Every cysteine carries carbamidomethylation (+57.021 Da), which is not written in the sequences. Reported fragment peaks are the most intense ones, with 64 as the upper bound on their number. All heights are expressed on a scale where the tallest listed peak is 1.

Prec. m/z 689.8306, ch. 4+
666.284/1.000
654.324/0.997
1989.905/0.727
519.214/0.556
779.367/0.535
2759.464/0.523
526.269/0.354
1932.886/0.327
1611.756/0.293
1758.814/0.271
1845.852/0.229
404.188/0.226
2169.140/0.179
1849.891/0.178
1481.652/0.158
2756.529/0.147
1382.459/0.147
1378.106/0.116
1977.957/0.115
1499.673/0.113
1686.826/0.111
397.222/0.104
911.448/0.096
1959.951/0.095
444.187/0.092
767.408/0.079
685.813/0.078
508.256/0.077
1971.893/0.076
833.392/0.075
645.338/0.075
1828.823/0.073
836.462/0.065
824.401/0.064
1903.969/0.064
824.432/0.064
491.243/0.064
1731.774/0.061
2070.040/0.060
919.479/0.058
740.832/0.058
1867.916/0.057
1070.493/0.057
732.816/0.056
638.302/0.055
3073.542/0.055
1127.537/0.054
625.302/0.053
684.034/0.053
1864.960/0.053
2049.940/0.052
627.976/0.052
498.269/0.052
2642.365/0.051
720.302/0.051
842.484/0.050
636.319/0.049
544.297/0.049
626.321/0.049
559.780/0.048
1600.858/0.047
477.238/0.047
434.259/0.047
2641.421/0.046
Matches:
- PIWEQIGSSFIQHYYQLFDNDR [secure]
Modified residues: none
Backbone bonds with an ion: 15 of 21
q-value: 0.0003
Measured neutral mass: 2755.293 Da
Residues the ladder does not order: P1-W3, I11-Q12, H13-Y14, N20-R22
Annotated peaks:
666.284/1.000 y5
654.324/0.997 b5
1989.905/0.727 y16
519.214/0.556 y4
779.367/0.535 y6
2759.464/0.523 n/a
526.269/0.354 b4
1932.886/0.327 y15
1611.756/0.293 y12
1758.814/0.271 y13
1845.852/0.229 y14
404.188/0.226 y3
2169.140/0.179 n/a
1849.891/0.178 b15
1481.652/0.158 y11-NH3
2756.529/0.147 n/a
1382.459/0.147 n/a
1378.106/0.116 n/a
1977.957/0.115 b16
1499.673/0.113 n/a
1686.826/0.111 b14
397.222/0.104 b3
911.448/0.096 n/a
1959.951/0.095 b16-H2O
444.187/0.092 internal-WEQ
767.408/0.079 b6
685.813/0.078 y10²⁺
508.256/0.077 b4-H2O
1971.893/0.076 y16-H2O
833.392/0.075 n/a
645.338/0.075 n/a
1828.823/0.073 y14-NH3
836.462/0.065 n/a
824.401/0.064 n/a
1903.969/0.064 n/a
824.432/0.064 b7
491.243/0.064 n/a
1731.774/0.061 n/a
2070.040/0.060 n/a
919.479/0.058 n/a
740.832/0.058 y11-H2O²⁺
1867.916/0.057 n/a
1070.493/0.057 y8
732.816/0.056 n/a
638.302/0.055 n/a
3073.542/0.055 n/a
1127.537/0.054 n/a
625.302/0.053 n/a
684.034/0.053 n/a
1864.960/0.053 n/a
2049.940/0.052 n/a
627.976/0.052 n/a
498.269/0.052 a4
2642.365/0.051 n/a
720.302/0.051 n/a
842.484/0.050 n/a
636.319/0.049 b5-H2O
544.297/0.049 n/a
626.321/0.049 n/a
559.780/0.048 n/a
1600.858/0.047 n/a
477.238/0.047 n/a
434.259/0.047 n/a
2641.421/0.046 n/a

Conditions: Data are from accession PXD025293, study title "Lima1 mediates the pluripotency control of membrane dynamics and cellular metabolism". Organism(s): Mus musculus. Sample details: treatment: proximity-dependent biotinylation of Lima1 interactors; extract: anti-biotin antibody enrichment of biotinylated peptides. The digest was prepared with trypsin. What were the spectra measured on? timsTOF Pro. Fragment m/z values are singly charged equivalents where a charge could be assigned, and as recorded otherwise.